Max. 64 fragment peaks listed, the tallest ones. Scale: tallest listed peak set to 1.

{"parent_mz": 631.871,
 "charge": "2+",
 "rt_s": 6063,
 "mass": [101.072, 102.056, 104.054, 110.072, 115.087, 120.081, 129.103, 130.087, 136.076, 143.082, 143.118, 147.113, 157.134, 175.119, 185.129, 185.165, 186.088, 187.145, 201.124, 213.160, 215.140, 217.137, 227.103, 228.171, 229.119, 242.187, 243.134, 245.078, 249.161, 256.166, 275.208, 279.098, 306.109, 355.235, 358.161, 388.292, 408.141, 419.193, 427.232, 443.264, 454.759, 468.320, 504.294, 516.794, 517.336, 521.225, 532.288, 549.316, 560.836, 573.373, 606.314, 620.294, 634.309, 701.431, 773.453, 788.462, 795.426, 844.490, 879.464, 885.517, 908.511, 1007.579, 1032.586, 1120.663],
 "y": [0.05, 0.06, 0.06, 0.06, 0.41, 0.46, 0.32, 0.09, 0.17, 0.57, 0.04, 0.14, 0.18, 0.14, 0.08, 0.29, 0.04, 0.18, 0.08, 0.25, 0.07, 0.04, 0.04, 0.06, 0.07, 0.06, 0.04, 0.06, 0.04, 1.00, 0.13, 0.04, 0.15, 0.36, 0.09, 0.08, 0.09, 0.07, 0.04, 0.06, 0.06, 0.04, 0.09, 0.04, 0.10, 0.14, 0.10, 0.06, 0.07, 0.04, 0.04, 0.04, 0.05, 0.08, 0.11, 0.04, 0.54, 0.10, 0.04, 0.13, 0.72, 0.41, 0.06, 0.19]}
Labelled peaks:
- y(1) +K, 147.11
- y(2) +K, 275.21
- y(3) +I, 388.29
- y(4) +E, 517.34
- y(6) +YD, 795.43
- y(7) +L, 908.51
- y(7)++, 454.76
- y(8) +V, 1007.58
- y(8)++, 504.29
- y(9) +L, 1120.66
- y(9)++, 560.84
- b(1) +(carb)-V, 143.08
- b(2) +L, 256.17
- b(3) +V, 355.24
- b(4) +L, 468.32
- y(1)-H2O, 129.10
- y(1)-NH3, 130.09
- a(1), 115.09
- a(2), 228.17
- internal-LV-CO, 185.17
- internal-LV, 213.16
- internal-EI-CO, 215.14
- internal-IK, 242.19
- internal-EI, 243.13
- internal-DE, 245.08
- internal-YD, 279.10
- internal-DEI, 358.16
- internal-YDE, 408.14
- internal-LYDE, 521.23
- imm E, 102.06
- imm Y, 136.08
Candidate: (carb)-VLVLYDEIKK (prob. 0.50); (carb)-VLVLYDELKK (prob. 0.50)
Observed mass: 1261.727 Da

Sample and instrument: The sample comes from Homo sapiens. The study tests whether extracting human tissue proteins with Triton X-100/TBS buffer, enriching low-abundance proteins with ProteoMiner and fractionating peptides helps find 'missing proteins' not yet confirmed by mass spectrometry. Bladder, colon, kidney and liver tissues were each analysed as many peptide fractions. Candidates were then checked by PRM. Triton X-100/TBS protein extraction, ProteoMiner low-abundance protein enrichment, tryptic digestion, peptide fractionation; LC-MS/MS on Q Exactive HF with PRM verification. Experimental condition: material: bladder tissue; method: LC-MS/MS, Q Exactive HF. The spectra were recorded with HCD fragmentation.